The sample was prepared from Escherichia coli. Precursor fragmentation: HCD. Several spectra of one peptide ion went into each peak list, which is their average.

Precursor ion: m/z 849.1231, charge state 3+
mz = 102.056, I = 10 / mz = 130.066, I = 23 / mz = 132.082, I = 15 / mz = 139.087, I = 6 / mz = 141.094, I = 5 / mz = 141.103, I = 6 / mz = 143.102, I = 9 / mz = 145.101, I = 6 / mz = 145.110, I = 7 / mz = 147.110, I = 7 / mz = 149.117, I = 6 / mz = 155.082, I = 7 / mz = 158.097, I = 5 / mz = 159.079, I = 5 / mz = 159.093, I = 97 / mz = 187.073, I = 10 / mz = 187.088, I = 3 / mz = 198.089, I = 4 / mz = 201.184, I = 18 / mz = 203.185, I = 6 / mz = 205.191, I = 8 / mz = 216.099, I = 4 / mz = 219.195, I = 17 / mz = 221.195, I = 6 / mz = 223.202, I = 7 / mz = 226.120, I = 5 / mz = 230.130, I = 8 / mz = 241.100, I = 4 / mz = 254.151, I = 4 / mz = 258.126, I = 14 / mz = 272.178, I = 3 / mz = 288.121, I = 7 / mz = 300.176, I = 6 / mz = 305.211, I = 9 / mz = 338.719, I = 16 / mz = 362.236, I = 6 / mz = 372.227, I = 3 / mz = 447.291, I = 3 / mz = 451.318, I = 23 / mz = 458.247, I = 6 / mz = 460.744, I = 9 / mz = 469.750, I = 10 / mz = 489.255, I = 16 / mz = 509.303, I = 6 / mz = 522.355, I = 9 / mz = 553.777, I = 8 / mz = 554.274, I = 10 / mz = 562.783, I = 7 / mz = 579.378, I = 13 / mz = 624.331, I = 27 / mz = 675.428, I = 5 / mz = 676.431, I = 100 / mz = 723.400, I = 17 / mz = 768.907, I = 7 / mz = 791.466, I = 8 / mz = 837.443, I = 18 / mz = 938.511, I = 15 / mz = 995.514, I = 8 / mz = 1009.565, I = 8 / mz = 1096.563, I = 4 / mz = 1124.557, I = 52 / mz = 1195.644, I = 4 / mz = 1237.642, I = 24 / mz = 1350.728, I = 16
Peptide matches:
  (itraq8)-GFDVNTGELLWAFDPGAK(itraq8) 99%
Mods: an iTRAQ 8-plex tag on the N-terminus and an iTRAQ 8-plex tag on K18
Elemental formula: C104[13C]14H177N27[15N]2O33
Monoisotopic mass: 2544.3474 Da
Protein: Quinoprotein glucose dehydrogenase (gcd, P15877)
Position in protein: 367-384
Species: Escherichia coli
Residues whose order the peaks leave open: T6-G7, A12-F13
Assigned peaks: imm E = 102.056, int PG = 155.082, int TG = 159.079, imm W = 159.093, int GE = 187.073, int NT-H2O = 198.089, int NT = 216.099, int PGA = 226.120, int WA-CO = 230.130, int WA = 258.126, int LW-CO = 272.178, int TGE = 288.121, int LW = 300.176, intact tag = 305.211, y4(2+) = 338.719, b1 = 362.236, y1 = 451.318, b2 = 509.303, y2 = 522.355, y3 = 579.378, b3 = 624.331, y4 = 676.431, b4 = 723.400, y5 = 791.466, b5 = 837.443, b7 = 995.514, y7 = 1009.565, a8 = 1096.563, b8 = 1124.557, y8 = 1195.644, b9 = 1237.642, b10 = 1350.728